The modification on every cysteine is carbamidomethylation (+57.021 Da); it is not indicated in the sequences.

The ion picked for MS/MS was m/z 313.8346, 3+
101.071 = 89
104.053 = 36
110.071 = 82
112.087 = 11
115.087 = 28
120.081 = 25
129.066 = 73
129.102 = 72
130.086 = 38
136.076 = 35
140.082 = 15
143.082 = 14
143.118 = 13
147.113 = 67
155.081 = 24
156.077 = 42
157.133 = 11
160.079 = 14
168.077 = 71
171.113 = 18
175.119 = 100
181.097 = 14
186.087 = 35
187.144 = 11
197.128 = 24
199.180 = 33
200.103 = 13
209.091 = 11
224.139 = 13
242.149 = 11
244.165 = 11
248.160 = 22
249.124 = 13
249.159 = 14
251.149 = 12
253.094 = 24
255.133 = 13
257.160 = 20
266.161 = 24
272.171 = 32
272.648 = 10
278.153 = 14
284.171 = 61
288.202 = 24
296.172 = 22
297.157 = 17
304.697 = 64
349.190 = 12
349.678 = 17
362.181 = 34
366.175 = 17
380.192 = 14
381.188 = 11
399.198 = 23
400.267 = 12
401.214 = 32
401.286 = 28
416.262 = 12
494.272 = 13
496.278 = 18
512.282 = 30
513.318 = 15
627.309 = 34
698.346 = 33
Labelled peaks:
ion	m/z
y1	147.11
y2	284.17
y3	399.20
y3²⁺	200.10
y4	512.28
y5	627.31
y6	698.35
y6²⁺	349.68
b2	171.11
b3	242.15
y1-H2O	129.10
y1-NH3	130.09
y2-H2O	266.16
y3-H2O	381.19
y4-H2O	494.27
b3-H2O	224.14
a2	143.12
IDH internal	366.18
immonium H	110.07
Sequences that fit:
* LGAADIDHK (0.99)
Chemical formula: C40H66N12O14; Calculated mass: 938.4821 Da; Share of listed intensity explained: 33%; Backbone bonds with an ion: 7 of 8; Protein: Splicing factor 3B subunit 1 (SF3B1, O75533); Protein's organism: Homo sapiens

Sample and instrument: Sample organism: Homo sapiens. Sample conditions: strain: HEK293T; material: cell lysate; extract: anti-FLAG immunoprecipitate, 3×FLAG peptide eluate; time: 48 h after transfection. Digestion enzyme: trypsin. The peptide ions were fragmented by HCD; the mass spectrometer was Q Exactive HF.